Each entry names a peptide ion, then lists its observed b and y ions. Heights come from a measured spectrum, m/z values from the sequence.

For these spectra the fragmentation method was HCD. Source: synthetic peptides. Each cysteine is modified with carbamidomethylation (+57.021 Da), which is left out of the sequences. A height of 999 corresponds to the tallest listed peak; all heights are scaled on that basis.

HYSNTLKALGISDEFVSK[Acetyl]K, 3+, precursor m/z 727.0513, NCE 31
147.113 / 390 <y1>
301.130 / 819 <b2>
317.218 / 330 <y2>
388.162 / 40 <b3>
404.250 / 909 <y3>
458.238 / 819 <b8 2+>
502.204 / 70 <b4>
503.319 / 280 <y4>
514.780 / 260 <b9 2+>
543.291 / 70 <b10 2+>
599.833 / 130 <b11 2+>
603.252 / 280 <b5>
650.387 / 280 <y5>
716.336 / 909 <b6>
732.409 / 150 <y13 2+>
765.383 / 230 <b14 2+>
779.430 / 240 <y6>
838.918 / 80 <b15 2+>
844.431 / 180 <b7>
888.452 / 70 <b16 2+>
894.457 / 340 <y7>
940.012 / 300 <y17 2+>
981.489 / 999 <y8>
1021.544 / 210 <y18 2+>
1085.574 / 60 <b10>
1094.573 / 240 <y9>
1151.594 / 919 <y10>
1264.678 / 450 <y11>
1335.715 / 360 <y12>
1463.810 / 140 <y13>

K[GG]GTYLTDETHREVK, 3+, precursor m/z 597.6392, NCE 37
147.113 / 519 <y1>
246.181 / 360 <y2>
300.167 / 180 <b2>
334.696 / 120 <y5 2+>
385.219 / 190 <y6 2+>
401.214 / 130 <b3>
449.741 / 160 <y7 2+>
507.254 / 240 <y8 2+>
531.325 / 260 <y4>
557.778 / 370 <y9 2+>
564.278 / 170 <b4>
614.320 / 370 <y10 2+>
668.384 / 549 <y5>
677.362 / 110 <b5>
695.852 / 330 <y11 2+>
746.376 / 330 <y12 2+>
769.432 / 430 <y6>
774.886 / 709 <y13 2+>
898.474 / 470 <y7>
1013.501 / 629 <y8>
1114.549 / 999 <y9>
1227.633 / 350 <y10>
1390.696 / 110 <y11>

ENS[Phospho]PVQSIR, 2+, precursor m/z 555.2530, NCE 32
175.119 / 200 <y1>
244.093 / 80 <b2>
288.203 / 100 <y2>
350.211 / 230 <y6 2+>
375.235 / 629 <y3>
411.091 / 50 <b3>
503.294 / 999 <y4>
602.362 / 310 <y5>
699.415 / 619 <y6>
866.413 / 50 <y7>

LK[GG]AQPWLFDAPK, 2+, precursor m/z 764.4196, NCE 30
147.113 / 40 <y1>
244.166 / 210 <y2>
315.203 / 130 <y3>
356.229 / 190 <b2>
427.266 / 170 <b3>
430.230 / 90 <y4>
476.274 / 10 <b7 2+>
555.325 / 150 <b4>
577.298 / 160 <y5>
642.840 / 10 <b10 2+>
690.382 / 80 <y6>
707.878 / 160 <y11 2+>
838.457 / 30 <b6>
876.461 / 40 <y7>
951.541 / 40 <b7>
973.514 / 999 <y8>
1098.609 / 20 <b8>
1101.573 / 170 <y9>
1172.610 / 839 <y10>
1213.636 / 30 <b9>
1284.674 / 30 <b10>
1414.748 / 10 <y11>

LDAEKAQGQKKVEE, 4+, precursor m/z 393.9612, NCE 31
148.060 / 509 <y1>
229.118 / 320 <b2>
277.103 / 70 <y2>
382.216 / 70 <y10 3+>
409.224 / 70 <y7 2+>
425.230 / 120 <y11 3+>
448.909 / 450 <y12 3+>
487.251 / 999 <y13 3+>
504.266 / 160 <y4>
508.772 / 380 <y9 2+>
572.820 / 649 <y10 2+>
599.333 / 120 <b11 2+>
628.330 / 300 <b6>
632.361 / 230 <y5>
637.341 / 579 <y11 2+>
672.859 / 180 <y12 2+>
817.441 / 120 <y7>
1016.537 / 90 <y9>

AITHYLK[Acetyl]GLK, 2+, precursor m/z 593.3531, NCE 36
147.113 / 370 <y1>
185.128 / 340 <b2>
260.197 / 90 <y2>
286.176 / 40 <b3>
317.218 / 310 <y3>
423.235 / 130 <b4>
450.769 / 669 <y7 2+>
487.324 / 390 <y4>
501.293 / 350 <y8 2+>
557.835 / 50 <y9 2+>
586.298 / 270 <b5>
600.408 / 430 <y5>
699.382 / 110 <b6>
763.471 / 999 <y6>
869.488 / 70 <b7>
900.530 / 340 <y7>
926.509 / 170 <b8>
1001.578 / 400 <y8>
1039.594 / 10 <b9>

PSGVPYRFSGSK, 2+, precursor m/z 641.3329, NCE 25
147.113 / 60 <y1>
185.092 / 70 <b2>
234.145 / 20 <y2>
242.114 / 170 <b3>
291.166 / 30 <y3>
341.182 / 480 <b4>
438.235 / 10 <b5>
471.246 / 70 <y8 2+>
525.267 / 10 <y5>
549.291 / 110 <y10 2+>
568.280 / 30 <b11 2+>
592.807 / 140 <y11 2+>
601.298 / 10 <b6>
757.399 / 10 <b7>
844.431 / 20 <y7>
904.468 / 10 <b8>
941.484 / 999 <y8>
991.500 / 20 <b9>
1048.521 / 30 <b10>
1097.574 / 90 <y10>
1135.553 / 50 <b11>
1184.606 / 80 <y11>

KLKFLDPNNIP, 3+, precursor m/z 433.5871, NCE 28
116.071 / 999 <y1>
229.155 / 30 <y2>
242.186 / 50 <b2>
370.281 / 30 <b3>
373.234 / 40 <b6 2+>
478.782 / 200 <b8 2+>
535.803 / 539 <b9 2+>
592.345 / 70 <b10 2+>
630.434 / 30 <b5>
745.461 / 200 <b6>
956.556 / 100 <b8>
1070.599 / 80 <b9>

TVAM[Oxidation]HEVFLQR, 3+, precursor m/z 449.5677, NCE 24
175.119 / 30 <y1>
201.123 / 180 <b2>
303.178 / 30 <y2>
416.262 / 60 <y3>
464.754 / 260 <y7 2+>
538.271 / 70 <y8 2+>
556.255 / 20 <b5>
563.330 / 130 <y4>
573.790 / 999 <y9 2+>
623.324 / 140 <y10 2+>
662.398 / 80 <y5>
685.297 / 10 <b6>
784.366 / 10 <b7>
791.441 / 70 <y6>
928.500 / 80 <y7>

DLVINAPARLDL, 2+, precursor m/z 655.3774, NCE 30
132.102 / 20 <y1>
229.118 / 999 <b2>
247.129 / 30 <y2>
328.187 / 699 <b3>
342.706 / 30 <y6 2+>
441.271 / 70 <b4>
491.788 / 10 <y9 2+>
516.314 / 30 <y4>
555.314 / 10 <b5>
587.351 / 20 <y5>
626.351 / 80 <b6>
684.404 / 709 <y6>
755.441 / 350 <y7>
869.484 / 919 <y8>
950.542 / 30 <b9>
982.568 / 649 <y9>
1063.626 / 20 <b10>
1081.636 / 90 <y10>

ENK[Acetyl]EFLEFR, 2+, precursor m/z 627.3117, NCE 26
175.119 / 110 <y1>
244.093 / 60 <b2>
322.187 / 490 <y2>
414.198 / 150 <b3>
451.230 / 709 <y3>
505.769 / 310 <y7 2+>
543.241 / 60 <b4>
562.790 / 70 <y8 2+>
564.314 / 629 <y4>
690.309 / 10 <b5>
711.382 / 999 <y5>
803.393 / 10 <b6>
840.425 / 809 <y6>
1010.531 / 270 <y7>